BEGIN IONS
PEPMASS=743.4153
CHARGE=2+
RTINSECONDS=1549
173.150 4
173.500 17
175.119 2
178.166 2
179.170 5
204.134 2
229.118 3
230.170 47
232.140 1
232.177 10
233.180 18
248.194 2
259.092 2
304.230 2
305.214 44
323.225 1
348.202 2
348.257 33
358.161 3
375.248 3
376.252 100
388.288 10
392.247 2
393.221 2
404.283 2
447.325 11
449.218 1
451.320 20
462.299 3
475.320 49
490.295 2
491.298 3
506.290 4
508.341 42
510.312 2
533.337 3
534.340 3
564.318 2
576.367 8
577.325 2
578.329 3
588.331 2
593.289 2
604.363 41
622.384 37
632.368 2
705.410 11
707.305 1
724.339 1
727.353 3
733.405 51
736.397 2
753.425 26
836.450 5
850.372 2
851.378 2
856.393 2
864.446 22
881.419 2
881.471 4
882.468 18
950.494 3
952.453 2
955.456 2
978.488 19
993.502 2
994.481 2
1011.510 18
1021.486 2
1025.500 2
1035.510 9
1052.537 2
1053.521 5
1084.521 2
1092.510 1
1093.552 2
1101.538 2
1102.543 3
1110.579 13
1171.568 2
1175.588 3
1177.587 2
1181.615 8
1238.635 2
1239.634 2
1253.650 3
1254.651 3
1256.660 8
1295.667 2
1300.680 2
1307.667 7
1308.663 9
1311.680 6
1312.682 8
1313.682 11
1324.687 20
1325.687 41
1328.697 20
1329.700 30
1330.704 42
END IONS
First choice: [TMTpro]-AVEEMNGK[TMTpro] (confidence 0.99)
Chemical formula: C51[13C]14H110N12[15N]4O20S
Calculated mass: 1484.8154 Da
Matched intensity: 58%
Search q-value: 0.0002
Residues whose order the peaks leave open: none
Peak annotations: 376.252 = b1; 733.405 = b4; 475.320 = b2; 305.214 = whole tag; 508.341 = y2; 604.363 = b3; 622.384 = y3; 348.257 = a1; 753.425 = y4; 864.446 = b5; 451.320 = y1; 978.488 = b6; 1011.510 = y6; 882.468 = y5; 1110.579 = y7; 705.410 = a4; 447.325 = a2; 1035.510 = b7; 576.367 = a3; 836.450 = a5; 358.161 = int. VEE; 229.118 = int. VE; 950.494 = a6; 993.502 = y6-H2O; 736.397 = y4-NH3; 1093.552 = y7-NH3; 259.092 = int. EE; 994.481 = y6-NH3

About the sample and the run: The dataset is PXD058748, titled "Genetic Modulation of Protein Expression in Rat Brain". Derived from Rattus norvegicus. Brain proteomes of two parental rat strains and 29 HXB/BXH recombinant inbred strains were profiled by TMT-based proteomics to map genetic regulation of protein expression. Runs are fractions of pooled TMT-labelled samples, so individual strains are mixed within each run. Conditions of this sample: material: whole brain. Digestion of the proteins employed trypsin. The fragmentation method was HCD, and the measurements were made on Orbitrap Fusion.